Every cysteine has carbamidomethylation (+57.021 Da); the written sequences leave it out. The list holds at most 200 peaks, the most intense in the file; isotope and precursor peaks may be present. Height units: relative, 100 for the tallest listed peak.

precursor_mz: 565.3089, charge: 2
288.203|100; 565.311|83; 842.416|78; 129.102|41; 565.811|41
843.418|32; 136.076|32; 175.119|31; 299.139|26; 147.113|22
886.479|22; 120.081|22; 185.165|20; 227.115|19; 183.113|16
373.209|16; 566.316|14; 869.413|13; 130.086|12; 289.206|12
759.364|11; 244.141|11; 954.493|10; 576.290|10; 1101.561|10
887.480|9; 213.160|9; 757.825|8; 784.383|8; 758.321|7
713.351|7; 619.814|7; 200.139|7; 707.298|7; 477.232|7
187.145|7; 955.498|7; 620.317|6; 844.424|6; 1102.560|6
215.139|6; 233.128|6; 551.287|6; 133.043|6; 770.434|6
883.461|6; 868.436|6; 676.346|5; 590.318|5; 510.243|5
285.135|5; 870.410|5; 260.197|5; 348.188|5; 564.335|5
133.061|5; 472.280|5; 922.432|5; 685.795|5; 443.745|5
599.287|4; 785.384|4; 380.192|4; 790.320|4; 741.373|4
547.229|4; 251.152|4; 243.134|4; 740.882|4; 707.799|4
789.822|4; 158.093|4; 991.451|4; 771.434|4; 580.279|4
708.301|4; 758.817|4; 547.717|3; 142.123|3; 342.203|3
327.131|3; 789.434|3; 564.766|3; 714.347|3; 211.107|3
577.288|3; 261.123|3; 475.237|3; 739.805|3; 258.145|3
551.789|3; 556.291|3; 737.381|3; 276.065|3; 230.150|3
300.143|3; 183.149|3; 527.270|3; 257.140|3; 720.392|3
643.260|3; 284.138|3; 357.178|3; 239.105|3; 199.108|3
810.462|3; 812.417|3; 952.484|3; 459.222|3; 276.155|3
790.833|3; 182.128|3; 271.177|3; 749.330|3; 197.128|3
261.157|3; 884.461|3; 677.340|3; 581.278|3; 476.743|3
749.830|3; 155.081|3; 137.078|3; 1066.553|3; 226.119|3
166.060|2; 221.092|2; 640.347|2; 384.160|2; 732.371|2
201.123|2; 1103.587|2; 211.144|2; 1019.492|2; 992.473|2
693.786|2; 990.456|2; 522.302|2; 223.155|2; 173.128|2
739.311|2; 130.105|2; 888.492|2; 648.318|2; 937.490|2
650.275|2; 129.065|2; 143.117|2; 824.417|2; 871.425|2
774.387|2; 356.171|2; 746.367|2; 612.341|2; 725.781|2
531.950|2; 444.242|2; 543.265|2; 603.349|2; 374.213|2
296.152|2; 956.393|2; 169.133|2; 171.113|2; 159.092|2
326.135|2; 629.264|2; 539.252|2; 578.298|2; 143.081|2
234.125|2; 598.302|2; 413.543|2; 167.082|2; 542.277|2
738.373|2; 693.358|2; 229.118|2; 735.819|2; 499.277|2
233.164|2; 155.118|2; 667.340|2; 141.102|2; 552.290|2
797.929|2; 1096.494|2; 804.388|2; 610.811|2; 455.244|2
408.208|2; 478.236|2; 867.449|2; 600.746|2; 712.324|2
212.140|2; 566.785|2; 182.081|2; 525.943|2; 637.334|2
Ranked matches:
  SRPWLSDIR | very strong
Molecular formula: C50H80N16O14
Theoretical neutral mass: 1128.6040 Da
Precursor mass error: -0.7 ppm
Share of listed intensity explained: 38%
Protein match: Cystatin C (amyloid angiopathy and cerebral hemorrhage) (A0A8C4DDY2)
Location: 95-103
Observed mass: 1128.603 Da
Order taken from the database: S1-R2, L5-D7
Fragment matches: y1-NH3 at 158.093 | immonium W at 159.092 | y1 at 175.119 | b2-NH3 at 227.115 | b2 at 244.141 | y2-NH3 at 271.177 | y2 at 288.203 | y2 isotope at 289.206 | y7^2 at 443.745 | a4 at 499.277 | b4-NH3 at 510.243 | b4 at 527.270 | p^2 at 565.311 | p^2 isotope at 565.811 | p^2 2nd isotope at 566.316 | int(PWLSD) at 599.287 | y5 at 603.349 | y6 at 789.434 | b7 at 842.416 | b7 isotope at 843.418 | b7 2nd isotope at 844.424 | y7 at 886.479 | y7 isotope at 887.480 | b8-H2O at 937.490

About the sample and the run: Biological source: Dicentrarchus labrax. Sample conditions: material: blood serum. Digest: trypsin. The measurements were made on Orbitrap Exploris 480.